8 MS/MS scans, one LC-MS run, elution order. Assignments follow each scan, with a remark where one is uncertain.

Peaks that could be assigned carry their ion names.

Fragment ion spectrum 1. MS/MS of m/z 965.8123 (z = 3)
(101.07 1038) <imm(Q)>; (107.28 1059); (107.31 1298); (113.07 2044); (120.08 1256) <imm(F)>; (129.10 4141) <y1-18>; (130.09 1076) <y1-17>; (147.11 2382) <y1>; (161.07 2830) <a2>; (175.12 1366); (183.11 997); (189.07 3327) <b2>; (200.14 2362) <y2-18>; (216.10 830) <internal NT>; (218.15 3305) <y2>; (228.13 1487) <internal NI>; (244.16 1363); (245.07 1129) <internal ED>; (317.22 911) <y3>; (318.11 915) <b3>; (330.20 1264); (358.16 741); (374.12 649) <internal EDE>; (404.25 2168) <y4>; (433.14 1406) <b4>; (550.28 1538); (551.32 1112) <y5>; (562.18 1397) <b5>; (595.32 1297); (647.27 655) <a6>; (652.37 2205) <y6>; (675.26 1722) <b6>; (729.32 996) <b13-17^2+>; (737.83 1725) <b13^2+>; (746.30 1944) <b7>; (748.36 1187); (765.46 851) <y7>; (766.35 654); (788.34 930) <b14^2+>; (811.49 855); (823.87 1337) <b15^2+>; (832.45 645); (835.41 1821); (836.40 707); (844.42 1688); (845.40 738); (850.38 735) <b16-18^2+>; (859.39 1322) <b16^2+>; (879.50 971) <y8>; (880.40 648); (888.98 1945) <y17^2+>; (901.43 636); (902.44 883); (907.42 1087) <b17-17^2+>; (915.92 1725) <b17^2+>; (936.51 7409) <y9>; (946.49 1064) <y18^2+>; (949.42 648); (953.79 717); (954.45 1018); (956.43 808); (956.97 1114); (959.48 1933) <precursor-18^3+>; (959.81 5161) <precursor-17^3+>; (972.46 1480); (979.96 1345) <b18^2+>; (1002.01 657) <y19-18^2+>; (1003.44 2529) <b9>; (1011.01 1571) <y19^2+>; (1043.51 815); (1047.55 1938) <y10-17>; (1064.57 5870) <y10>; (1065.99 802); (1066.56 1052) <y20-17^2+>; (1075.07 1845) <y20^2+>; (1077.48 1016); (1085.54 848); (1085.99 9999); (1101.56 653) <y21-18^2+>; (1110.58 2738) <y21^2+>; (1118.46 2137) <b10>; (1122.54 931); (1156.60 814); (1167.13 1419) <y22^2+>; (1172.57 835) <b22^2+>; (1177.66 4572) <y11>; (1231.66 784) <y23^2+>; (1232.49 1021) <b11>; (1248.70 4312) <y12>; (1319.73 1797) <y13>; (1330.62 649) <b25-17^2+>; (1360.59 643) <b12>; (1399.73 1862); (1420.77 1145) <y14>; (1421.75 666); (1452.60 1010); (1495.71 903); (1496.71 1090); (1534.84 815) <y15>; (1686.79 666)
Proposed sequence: GMEDELAKEN[Deamidated]NKNTAALQGNITFSVAK at M+1 (confidence 0.90)
Share of listed intensity explained: 68% | Protein's organism: Marchantia polymorpha | Order taken from the database: G1-M2

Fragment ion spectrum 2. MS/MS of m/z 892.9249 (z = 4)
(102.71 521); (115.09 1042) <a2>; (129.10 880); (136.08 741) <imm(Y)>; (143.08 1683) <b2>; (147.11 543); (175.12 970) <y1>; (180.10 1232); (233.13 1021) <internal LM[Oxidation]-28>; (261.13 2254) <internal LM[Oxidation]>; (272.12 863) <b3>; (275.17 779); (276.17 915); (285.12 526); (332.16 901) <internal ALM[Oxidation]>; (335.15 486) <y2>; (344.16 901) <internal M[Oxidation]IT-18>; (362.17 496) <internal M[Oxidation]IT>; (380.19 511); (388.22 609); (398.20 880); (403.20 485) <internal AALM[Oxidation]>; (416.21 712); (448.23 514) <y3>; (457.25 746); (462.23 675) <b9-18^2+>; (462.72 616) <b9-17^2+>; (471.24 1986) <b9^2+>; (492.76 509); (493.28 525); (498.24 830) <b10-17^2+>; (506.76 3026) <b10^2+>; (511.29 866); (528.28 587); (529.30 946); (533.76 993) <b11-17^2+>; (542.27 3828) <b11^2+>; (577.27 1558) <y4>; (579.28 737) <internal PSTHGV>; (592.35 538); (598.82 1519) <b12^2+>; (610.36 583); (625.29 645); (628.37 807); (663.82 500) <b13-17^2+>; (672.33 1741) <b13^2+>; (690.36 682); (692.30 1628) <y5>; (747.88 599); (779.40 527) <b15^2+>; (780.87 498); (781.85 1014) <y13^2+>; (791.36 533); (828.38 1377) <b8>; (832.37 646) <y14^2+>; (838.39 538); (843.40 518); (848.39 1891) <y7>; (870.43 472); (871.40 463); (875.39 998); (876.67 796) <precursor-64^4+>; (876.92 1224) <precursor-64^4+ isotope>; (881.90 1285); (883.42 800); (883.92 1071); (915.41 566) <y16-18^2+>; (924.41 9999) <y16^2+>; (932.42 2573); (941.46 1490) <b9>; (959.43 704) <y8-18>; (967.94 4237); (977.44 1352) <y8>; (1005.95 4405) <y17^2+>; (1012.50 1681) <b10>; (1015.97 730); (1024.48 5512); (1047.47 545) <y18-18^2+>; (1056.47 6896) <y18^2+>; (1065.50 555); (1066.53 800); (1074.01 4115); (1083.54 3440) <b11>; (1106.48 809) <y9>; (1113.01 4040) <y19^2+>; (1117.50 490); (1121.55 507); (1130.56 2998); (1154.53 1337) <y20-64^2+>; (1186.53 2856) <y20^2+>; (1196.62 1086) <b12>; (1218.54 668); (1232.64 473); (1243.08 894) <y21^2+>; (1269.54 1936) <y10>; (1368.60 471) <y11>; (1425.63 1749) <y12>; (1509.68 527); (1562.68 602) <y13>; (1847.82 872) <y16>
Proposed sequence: AAEANKENLAALM[Oxidation]ITYPSTHGVYEEGVDEIC[Carbamidomethyl]R at M+1 (confidence 0.99)
Share of listed intensity explained: 65% | Protein's organism: Marchantia polymorpha | Order taken from the database: A4-N8, P17-S18, G26-V27

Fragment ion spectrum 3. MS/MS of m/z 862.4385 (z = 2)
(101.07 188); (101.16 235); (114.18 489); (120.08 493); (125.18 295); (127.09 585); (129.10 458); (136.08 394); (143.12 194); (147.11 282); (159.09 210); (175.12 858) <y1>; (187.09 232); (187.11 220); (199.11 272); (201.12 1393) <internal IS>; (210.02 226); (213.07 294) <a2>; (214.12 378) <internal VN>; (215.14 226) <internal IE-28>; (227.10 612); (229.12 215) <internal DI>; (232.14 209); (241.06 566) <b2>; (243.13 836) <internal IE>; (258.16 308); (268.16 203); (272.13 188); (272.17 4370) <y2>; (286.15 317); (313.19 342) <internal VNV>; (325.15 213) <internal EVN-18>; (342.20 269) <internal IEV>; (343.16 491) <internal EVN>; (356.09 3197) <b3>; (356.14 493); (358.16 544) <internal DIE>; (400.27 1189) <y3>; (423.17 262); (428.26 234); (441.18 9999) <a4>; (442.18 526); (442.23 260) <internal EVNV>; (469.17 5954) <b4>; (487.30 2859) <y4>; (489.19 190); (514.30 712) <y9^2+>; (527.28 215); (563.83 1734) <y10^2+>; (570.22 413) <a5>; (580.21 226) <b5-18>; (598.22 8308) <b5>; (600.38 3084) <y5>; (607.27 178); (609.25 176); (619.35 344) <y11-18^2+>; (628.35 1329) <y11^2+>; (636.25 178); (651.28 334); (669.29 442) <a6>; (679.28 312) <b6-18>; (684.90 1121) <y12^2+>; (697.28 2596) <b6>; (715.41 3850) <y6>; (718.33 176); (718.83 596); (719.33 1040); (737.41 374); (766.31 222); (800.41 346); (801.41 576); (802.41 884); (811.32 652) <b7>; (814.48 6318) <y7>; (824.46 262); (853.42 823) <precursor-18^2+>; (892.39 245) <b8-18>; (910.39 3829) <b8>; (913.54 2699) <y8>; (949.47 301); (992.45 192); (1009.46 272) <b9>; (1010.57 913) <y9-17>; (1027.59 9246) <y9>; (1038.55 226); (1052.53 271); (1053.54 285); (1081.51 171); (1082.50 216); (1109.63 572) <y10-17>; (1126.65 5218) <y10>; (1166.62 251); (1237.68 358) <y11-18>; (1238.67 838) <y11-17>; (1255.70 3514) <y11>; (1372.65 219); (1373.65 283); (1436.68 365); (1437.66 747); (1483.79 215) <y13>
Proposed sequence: C[Pyro-carbamidomethyl]PDIEVNVVDISKPR (confidence 0.75)

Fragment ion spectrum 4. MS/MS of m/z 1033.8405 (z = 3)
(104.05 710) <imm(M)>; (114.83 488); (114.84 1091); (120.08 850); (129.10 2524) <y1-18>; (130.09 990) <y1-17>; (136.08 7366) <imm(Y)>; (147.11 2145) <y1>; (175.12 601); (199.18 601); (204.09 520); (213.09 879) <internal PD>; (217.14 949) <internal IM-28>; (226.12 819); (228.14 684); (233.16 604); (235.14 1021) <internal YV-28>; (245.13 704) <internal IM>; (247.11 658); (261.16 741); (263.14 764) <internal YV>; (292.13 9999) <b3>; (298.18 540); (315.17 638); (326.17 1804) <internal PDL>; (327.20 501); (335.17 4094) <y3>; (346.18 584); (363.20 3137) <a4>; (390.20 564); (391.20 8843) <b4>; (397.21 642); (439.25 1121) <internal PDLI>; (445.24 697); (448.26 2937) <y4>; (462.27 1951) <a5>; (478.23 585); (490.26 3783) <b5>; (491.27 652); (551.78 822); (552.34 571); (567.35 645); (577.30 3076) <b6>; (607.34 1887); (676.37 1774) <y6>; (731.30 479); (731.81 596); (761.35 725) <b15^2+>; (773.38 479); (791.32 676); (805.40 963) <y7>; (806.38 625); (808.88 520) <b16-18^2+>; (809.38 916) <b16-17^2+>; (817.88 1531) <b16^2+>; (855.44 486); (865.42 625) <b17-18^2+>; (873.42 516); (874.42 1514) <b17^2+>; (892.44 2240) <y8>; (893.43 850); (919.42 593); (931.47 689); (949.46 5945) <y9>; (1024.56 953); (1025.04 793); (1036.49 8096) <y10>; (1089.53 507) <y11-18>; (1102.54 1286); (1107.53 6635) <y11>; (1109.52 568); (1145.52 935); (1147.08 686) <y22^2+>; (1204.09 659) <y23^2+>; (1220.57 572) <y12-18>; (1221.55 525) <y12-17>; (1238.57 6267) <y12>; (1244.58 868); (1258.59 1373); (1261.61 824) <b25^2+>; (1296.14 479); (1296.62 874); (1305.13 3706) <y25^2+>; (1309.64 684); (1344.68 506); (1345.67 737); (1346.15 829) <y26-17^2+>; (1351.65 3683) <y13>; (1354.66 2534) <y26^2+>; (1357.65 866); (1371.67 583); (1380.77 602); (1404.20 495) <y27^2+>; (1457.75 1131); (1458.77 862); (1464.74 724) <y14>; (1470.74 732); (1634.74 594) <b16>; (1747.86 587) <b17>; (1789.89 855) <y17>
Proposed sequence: GAYVVSDNSSSNKPDLIIMASGSEVEIGMK at M+1 (confidence 0.99)
Share of listed intensity explained: 75% | Protein's organism: Marchantia polymorpha | Order taken from the database: G1-Y3, S9-K13, P14-D15, G28-M29

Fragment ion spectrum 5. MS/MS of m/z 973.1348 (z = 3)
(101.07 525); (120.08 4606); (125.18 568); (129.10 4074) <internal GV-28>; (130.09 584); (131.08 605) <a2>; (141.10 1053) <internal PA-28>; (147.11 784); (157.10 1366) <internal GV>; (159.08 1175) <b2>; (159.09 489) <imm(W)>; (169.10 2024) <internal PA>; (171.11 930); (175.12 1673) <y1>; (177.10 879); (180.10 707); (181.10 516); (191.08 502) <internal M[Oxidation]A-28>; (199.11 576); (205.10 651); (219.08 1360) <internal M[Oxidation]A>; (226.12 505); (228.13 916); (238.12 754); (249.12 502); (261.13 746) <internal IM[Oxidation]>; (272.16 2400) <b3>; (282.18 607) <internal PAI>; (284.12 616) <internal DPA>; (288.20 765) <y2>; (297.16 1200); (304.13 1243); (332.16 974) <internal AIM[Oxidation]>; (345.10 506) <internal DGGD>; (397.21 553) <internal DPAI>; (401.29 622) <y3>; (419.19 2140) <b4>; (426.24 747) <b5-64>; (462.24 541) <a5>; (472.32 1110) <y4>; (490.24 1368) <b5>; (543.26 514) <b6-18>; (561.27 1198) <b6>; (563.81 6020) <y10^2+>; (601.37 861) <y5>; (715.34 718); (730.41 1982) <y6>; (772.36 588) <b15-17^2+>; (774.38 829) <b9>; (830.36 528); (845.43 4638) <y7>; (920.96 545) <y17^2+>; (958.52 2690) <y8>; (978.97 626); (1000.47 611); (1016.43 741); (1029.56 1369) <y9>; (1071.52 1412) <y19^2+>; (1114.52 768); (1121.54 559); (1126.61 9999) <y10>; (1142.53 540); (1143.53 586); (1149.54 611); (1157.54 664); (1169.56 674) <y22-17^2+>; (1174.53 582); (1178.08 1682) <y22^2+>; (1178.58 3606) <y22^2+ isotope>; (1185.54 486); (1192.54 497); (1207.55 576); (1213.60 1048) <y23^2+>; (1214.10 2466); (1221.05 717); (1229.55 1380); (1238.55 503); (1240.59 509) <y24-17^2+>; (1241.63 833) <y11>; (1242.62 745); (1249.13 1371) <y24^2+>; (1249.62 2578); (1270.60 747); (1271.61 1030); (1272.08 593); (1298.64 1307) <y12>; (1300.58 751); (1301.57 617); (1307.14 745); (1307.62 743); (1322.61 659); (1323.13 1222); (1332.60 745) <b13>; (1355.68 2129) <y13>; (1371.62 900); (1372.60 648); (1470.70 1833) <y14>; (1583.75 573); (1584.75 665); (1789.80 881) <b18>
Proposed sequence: SAIM[Oxidation]AAGGVWDKELDGGDPAIDEEALIR at M+2 (confidence 0.90)
Share of listed intensity explained: 64% | Order taken from the database: S1-A2, G7-V9, W10-D11, K12-E13

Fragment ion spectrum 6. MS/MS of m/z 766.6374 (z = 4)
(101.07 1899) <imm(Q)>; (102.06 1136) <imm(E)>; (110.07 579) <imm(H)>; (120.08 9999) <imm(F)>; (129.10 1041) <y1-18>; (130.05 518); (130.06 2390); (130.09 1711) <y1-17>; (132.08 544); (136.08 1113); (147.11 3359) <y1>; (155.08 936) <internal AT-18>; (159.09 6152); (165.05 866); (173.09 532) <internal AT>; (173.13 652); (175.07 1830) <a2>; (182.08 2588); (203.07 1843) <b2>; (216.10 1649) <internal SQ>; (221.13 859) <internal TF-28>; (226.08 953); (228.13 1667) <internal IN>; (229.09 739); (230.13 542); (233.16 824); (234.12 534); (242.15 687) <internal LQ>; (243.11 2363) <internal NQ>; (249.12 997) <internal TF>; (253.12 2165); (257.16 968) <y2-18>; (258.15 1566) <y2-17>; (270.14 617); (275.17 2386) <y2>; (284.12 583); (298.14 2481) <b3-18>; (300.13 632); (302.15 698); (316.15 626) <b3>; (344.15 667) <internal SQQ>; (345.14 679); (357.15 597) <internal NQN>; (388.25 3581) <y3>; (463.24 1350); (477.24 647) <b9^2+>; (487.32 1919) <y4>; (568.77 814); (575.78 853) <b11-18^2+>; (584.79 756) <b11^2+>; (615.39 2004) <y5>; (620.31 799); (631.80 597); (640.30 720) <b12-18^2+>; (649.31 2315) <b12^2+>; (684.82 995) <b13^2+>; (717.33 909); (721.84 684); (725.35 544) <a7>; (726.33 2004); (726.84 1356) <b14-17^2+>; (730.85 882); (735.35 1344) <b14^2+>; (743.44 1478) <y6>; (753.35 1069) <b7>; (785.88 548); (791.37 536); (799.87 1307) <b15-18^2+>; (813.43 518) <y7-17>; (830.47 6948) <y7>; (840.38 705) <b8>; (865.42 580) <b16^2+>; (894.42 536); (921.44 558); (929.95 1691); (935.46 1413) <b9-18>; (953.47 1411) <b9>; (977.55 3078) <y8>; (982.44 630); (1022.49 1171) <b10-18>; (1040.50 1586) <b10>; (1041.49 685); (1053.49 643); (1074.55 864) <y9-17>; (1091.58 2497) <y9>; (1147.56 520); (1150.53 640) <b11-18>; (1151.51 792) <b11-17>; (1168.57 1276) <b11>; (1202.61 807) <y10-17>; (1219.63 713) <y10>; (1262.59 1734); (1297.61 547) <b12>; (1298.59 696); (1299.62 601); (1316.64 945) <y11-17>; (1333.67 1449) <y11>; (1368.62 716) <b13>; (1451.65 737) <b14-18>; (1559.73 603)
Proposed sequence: DSINSVHSLSQEATFINQNFSQQVLQK at M+1 (confidence 0.99)
Share of listed intensity explained: 69% | Protein's organism: Marchantia polymorpha | Order taken from the database: D1-S2, N4-H7, F15-I16

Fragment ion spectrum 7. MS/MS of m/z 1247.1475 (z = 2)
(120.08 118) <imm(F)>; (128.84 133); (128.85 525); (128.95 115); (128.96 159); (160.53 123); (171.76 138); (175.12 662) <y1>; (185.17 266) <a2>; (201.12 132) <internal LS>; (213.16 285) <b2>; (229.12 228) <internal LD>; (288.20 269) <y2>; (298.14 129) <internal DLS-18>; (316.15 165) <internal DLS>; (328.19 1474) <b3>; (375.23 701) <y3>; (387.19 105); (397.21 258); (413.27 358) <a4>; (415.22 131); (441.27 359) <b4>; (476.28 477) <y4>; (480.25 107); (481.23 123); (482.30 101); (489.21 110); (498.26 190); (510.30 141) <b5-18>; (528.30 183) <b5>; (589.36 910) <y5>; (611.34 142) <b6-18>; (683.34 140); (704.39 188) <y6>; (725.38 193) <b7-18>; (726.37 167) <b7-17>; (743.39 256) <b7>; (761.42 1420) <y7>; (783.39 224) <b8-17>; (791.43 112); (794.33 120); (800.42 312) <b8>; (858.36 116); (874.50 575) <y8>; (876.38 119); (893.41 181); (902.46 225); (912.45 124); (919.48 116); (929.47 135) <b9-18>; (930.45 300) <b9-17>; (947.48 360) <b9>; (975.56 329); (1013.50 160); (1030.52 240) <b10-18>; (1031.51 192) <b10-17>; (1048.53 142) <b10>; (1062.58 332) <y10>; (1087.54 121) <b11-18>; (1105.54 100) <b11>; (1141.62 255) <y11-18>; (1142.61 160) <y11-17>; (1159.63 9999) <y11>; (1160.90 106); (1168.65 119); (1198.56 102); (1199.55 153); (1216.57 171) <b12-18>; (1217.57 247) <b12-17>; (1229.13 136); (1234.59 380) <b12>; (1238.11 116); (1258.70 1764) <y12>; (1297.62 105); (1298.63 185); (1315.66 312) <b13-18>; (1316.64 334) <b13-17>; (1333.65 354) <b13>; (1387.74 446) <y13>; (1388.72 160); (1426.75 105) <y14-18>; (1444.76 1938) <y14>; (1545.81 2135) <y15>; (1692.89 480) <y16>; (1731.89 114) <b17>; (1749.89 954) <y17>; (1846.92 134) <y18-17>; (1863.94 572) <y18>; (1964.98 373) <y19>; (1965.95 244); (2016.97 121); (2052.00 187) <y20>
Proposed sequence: VLDLSTNGFTGEVPSTLGDLTSLR at M+1 (confidence 0.99)
Share of listed intensity explained: 86% | Protein's organism: Marchantia polymorpha | Order taken from the database: V1-L2, S15-T16

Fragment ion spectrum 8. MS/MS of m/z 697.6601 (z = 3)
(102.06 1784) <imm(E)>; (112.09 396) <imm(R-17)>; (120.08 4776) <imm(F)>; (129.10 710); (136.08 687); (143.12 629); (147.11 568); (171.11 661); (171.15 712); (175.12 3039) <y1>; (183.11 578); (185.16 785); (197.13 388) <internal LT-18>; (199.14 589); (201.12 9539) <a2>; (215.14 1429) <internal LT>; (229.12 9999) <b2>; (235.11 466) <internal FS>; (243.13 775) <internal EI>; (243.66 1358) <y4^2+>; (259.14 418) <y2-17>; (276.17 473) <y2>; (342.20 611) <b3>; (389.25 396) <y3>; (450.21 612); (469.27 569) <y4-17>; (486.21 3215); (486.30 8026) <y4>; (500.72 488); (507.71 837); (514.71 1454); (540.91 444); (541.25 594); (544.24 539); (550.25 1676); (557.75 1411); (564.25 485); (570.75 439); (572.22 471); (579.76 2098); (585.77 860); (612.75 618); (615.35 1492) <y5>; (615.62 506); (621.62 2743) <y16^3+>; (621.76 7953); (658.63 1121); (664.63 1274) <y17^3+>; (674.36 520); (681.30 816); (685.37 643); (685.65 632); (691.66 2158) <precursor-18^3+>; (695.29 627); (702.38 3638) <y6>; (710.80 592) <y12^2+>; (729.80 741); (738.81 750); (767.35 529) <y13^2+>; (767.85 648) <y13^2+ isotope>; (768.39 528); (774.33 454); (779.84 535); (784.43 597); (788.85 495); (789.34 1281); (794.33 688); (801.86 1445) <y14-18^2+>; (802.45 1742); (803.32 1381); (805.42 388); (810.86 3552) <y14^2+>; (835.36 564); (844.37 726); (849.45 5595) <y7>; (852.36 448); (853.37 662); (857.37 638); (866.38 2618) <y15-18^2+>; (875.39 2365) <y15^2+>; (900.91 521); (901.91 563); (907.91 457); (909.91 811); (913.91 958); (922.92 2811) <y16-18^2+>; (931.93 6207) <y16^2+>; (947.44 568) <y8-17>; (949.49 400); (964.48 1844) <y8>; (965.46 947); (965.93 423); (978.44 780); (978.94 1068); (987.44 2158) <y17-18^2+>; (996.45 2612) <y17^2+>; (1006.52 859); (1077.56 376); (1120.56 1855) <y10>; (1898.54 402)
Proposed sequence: VEIESLFDGVDFSEPLTR with a potassium ion in place of a proton (+37.956 Da) (unlocalised) (confidence 0.90)
Protein's organism: Marchantia polymorpha

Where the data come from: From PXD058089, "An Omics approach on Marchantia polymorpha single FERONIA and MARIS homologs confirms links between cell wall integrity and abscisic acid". Species sampled: Marchantia polymorpha. The sample: run type: fraction series; material: thallus with rhizoids; pooled conditions: Tak-1, Tak-2, Mpfer-1, Mpmri-1; extract: strong cation exchange fractionation; fraction: SCX fraction 7. The proteins had been digested by trypsin. For these measurements the instrument was Q Exactive Plus and fragmentation was done by HCD.